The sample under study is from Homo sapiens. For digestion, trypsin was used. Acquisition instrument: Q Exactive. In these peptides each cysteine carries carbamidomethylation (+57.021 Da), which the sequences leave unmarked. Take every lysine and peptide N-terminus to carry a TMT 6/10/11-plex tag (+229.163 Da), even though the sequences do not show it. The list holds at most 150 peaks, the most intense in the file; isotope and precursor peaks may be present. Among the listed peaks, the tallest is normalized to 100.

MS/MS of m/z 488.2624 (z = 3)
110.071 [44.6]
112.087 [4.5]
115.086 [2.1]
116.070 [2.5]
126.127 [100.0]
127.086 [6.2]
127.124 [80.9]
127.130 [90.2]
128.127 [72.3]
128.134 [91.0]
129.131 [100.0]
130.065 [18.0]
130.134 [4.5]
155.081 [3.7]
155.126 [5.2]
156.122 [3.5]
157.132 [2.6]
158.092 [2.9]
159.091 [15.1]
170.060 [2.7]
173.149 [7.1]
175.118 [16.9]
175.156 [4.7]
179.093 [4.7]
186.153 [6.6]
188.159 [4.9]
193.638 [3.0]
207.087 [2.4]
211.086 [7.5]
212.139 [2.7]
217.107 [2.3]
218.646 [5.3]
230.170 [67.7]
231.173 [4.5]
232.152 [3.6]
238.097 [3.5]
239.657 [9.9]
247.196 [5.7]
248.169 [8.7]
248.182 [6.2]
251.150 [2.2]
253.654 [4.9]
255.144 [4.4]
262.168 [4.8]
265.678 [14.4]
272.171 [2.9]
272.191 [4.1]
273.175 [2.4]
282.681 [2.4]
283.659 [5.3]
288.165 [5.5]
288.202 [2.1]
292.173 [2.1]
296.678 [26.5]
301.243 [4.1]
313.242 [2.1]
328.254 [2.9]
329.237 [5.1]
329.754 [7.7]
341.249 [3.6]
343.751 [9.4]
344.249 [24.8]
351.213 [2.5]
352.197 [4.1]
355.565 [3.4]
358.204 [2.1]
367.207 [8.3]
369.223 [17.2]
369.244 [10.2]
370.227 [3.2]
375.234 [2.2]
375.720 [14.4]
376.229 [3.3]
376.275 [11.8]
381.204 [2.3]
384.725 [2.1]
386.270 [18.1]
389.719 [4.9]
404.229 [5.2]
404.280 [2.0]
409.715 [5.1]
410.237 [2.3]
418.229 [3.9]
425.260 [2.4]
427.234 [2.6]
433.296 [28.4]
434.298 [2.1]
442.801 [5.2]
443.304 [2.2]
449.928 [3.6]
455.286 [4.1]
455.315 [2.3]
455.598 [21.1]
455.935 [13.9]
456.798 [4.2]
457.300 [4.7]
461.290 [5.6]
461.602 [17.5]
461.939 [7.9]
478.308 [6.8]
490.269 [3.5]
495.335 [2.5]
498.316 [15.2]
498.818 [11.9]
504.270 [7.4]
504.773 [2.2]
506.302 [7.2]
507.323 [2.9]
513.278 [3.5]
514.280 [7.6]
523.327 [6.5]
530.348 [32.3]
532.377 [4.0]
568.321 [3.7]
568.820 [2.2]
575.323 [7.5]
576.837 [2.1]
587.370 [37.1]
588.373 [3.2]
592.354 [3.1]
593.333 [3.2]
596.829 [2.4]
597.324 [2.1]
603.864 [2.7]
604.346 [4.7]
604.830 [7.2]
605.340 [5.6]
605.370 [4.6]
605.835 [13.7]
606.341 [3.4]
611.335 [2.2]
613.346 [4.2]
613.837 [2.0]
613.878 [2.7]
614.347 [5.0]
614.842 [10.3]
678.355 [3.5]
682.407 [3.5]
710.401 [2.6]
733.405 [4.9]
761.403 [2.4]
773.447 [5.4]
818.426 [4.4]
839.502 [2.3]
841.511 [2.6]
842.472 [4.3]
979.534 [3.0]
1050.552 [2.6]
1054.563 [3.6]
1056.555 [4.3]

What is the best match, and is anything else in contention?
RHS[Phospho]WGPGK
Conf.: 99%

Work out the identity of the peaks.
[(376.28, "y1"), (433.30, "y2"), (530.35, "y3"), (265.68, "y3^2+"), (587.37, "y4"), (773.45, "y5"), (386.27, "b1"), (193.64, "b1^2+"), (523.33, "b2"), (262.17, "b2^2+"), (842.47, "y6-98"), (979.53, "y7-98"), (490.27, "y7-98^2+"), (506.30, "b2-17"), (253.65, "b2-17^2+"), (592.35, "b3-98"), (296.68, "b3-98^2+"), (389.72, "b4-98^2+"), (418.23, "b5-98^2+"), (495.34, "a2"), (455.60, "p-98^3+"), (110.07, "imm H"), (112.09, "imm R-17"), (159.09, "imm W"), (230.17, "intact tag"), (126.13, "reporter"), (127.12, "reporter"), (127.13, "reporter"), (128.13, "reporter"), (128.13, "reporter"), (129.13, "reporter"), (130.13, "reporter"), (231.17, "intact tag M+1"), (434.30, "y2 M+1"), (455.94, "p-98^3+ M+1"), (588.37, "y4 M+1")]